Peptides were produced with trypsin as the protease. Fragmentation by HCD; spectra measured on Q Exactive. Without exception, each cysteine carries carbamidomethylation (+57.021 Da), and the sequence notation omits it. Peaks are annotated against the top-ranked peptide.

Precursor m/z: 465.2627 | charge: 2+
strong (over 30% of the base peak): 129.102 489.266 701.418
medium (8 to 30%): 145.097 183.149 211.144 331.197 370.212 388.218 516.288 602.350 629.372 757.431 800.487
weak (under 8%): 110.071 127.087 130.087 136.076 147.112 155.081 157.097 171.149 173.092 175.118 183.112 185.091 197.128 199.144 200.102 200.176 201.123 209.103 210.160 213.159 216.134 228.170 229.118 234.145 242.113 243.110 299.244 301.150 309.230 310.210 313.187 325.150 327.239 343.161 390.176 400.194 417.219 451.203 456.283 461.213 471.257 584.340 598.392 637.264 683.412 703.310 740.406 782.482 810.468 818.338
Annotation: {"175.12": "y1", "417.22": "y3", "516.29": "y4", "629.37": "y5", "757.43": "y6", "173.09": "b2", "301.15": "b3", "400.19": "y3-NH3", "740.41": "y6-NH3", "155.08": "b2-H2O", "145.10": "a2"}
Match: TAQLVNQR - very likely
Mods: none | Chemical formula: C38H68N14O13 | Backbone bonds with an ion: 5 of 7 | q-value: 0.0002 | Observed mass: 928.511 Da | Stretches of unproven order: T1-A2, N6-Q7